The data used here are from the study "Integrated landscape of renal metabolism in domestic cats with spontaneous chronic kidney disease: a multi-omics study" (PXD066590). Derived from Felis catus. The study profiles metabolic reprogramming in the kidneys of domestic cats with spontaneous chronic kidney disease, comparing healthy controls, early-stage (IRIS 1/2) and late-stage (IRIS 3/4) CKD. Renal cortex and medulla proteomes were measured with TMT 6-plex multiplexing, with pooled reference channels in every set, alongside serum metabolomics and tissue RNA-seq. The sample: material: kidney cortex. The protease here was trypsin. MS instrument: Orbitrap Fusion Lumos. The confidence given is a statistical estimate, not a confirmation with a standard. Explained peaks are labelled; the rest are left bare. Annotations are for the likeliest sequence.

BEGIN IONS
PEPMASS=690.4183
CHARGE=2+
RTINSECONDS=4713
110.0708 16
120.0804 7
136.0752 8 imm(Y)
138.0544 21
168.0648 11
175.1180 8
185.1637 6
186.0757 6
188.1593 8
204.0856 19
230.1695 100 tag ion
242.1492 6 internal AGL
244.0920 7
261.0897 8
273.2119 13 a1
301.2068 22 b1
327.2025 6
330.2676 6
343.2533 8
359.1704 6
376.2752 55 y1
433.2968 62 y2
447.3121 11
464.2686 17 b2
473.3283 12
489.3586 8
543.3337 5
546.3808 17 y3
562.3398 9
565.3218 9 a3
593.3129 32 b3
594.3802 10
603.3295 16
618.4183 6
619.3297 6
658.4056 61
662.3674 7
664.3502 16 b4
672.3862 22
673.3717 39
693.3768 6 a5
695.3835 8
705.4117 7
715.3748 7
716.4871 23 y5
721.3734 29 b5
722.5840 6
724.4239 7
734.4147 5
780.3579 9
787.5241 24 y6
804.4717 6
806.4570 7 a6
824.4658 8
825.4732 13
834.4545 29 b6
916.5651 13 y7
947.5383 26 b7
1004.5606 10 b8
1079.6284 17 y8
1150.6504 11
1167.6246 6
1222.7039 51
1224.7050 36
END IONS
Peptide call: [TMT6plex]-AYEAGLIGK[TMT6plex]
Estimated probability: 0.99
Modifications: a TMT 6/10/11-plex tag on the N-terminus and a TMT 6/10/11-plex tag on K9; Chemical formula: C58[13C]8H108N12[15N]2O17; Monoisotopic mass: 1378.8226 Da; Precursor mass error: -0.4 ppm; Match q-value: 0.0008; From protein: NADH dehydrogenase [ubiquinone] flavoprotein 1, mitochondrial (NDUFV1, A0ABI7YUI9); Termini: one end was not made by the enzyme; Residues whose order the peaks leave open: none